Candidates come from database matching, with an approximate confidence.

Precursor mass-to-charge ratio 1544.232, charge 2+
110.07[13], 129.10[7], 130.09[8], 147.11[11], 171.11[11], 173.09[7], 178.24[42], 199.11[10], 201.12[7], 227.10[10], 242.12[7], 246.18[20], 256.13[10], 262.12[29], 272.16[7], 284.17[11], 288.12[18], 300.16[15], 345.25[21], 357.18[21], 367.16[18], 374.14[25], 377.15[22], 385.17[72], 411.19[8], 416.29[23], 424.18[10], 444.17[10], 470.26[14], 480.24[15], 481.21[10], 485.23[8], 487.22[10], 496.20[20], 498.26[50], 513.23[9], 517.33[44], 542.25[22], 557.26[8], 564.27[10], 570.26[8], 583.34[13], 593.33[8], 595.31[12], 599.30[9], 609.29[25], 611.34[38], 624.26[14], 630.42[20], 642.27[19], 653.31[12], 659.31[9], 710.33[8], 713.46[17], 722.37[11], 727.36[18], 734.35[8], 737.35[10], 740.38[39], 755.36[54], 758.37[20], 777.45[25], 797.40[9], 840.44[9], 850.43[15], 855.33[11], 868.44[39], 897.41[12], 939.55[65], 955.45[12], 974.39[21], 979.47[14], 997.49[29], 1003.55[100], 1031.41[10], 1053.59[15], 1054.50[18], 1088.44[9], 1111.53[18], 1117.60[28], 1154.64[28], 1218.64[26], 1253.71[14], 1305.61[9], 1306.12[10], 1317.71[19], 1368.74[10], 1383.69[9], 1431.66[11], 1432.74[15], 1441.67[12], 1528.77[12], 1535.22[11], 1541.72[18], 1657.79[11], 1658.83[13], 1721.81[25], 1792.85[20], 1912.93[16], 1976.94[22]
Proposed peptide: GAEPTGELLEGGPSAEC[+57.0215]DVTNPEM[+15.9949]ITAVVK
Match probability: 99%
Other possibilities: none found
Calculated monoisotopic mass: 3086.4424 Da
Share of listed intensity explained: 64%
Order taken from the database: G1-G6, P13-S14, E16-C17, P22-E23
Annotated peaks: 129.10 = y1-H2O; 130.09 = y1-NH3; 147.11 = y1; 242.12 = int(GPS); 246.18 = y2; 256.13 = int(PTG); 272.16 = int(TAV); 288.12 = int(TGE); 300.16 = int(GEL); 345.25 = y3; 357.18 = int(LEGG); 374.14 = int(PEM[+15.9949]); 385.17 = int(EPTG); 416.29 = y4; 485.23 = a6; 487.22 = int(PEM[+15.9949]I); 498.26 = int(PTGEL); 513.23 = b6; 517.33 = y5; 611.34 = int(PTGELL); 624.26 = b7-H2O; 630.42 = y6; 642.27 = b7; 659.31 = int(PEM[+15.9949]ITA); 713.46 = y7-CH4SO; 727.36 = a8; 737.35 = b8-H2O; 755.36 = b8; 777.45 = y7; 840.44 = a9; 850.43 = b9-H2O; 868.44 = b9; 939.55 = y9-CH4SO; 979.47 = b10-H2O; 997.49 = b10; 1003.55 = y9; 1053.59 = y10-CH4SO; 1054.50 = b11; 1111.53 = b12; 1117.60 = y10; 1154.64 = y11-CH4SO; 1218.64 = y11; 1253.71 = y12-CH4SO; 1317.71 = y12; 1368.74 = y13-CH4SO; 1432.74 = y13; 1528.77 = y14-CH4SO; 1535.22 = prec-H2O++; 1721.81 = y15; 1792.85 = y16; 1912.93 = y18-CH4SO; 1976.94 = y18

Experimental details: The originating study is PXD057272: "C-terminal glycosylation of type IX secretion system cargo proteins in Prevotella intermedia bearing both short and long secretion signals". Derived from Prevotella intermedia ATCC 25611 = DSM 20706. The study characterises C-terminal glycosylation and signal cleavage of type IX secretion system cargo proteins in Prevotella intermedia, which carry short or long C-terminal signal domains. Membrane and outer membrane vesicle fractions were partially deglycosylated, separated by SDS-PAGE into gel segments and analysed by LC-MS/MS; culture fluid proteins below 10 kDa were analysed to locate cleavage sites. Enzyme used for proteolysis: trypsin. The mass spectrometer was Orbitrap Fusion Lumos.